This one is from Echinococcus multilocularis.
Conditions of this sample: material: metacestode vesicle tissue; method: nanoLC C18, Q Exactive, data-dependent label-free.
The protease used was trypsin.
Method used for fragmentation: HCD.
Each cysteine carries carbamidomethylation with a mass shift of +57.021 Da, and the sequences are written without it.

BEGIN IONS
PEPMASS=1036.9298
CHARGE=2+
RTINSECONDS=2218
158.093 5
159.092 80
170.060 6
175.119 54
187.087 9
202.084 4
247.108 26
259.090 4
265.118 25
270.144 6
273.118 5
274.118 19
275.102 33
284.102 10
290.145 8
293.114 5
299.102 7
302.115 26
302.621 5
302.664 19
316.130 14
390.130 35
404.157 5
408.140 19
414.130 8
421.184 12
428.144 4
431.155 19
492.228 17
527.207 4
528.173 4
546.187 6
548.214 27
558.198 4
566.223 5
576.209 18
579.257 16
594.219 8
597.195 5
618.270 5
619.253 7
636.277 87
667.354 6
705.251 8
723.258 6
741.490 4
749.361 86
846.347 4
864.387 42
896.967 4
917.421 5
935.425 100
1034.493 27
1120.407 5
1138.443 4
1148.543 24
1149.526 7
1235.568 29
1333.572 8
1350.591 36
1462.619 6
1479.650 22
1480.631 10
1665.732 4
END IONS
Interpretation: EYDWEDSNVADIGSAMDR 99%
Precursor error: +1.0 ppm | Matched intensity: 84% | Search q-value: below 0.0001 | Protein: Actin modulator protein (EmuJ_000882500, A0A068Y8T5) | Position in protein: 9-26 | Protein's organism: Echinococcus multilocularis | Neutral mass: 2071.845 Da | Residues the ladder does not order: E1-Y2
Assigned peaks: 175.119 y1 | 290.145 y2 | 421.184 y3 | 492.228 y4 | 579.257 y5 | 636.277 y6 | 749.361 y7 | 864.387 y8 | 935.425 y9 | 1034.493 y10 | 1148.543 y11 | 1235.568 y12 | 1350.591 y13 | 1479.650 y14 | 1665.732 y15 | 293.114 b2 | 408.140 b3 | 594.219 b4 | 723.258 b5 | 1138.443 b9 | 158.093 y1-17 | 273.118 y2-17 | 404.157 y3-17 | 618.270 y6-18 | 619.253 y6-17 | 917.421 y9-18 | 1333.572 y13-17 | 1462.619 y14-17 | 275.102 b2-18 | 390.130 b3-18 | 576.209 b4-18 | 705.251 b5-18 | 1120.407 b9-18 | 265.118 a2 | 566.223 a4 | 202.084 SN internal | 274.118 DW-28 internal | 302.115 DW internal | 316.130 WE internal | 431.155 DWE internal | 546.187 DWED internal | 159.092 W immonium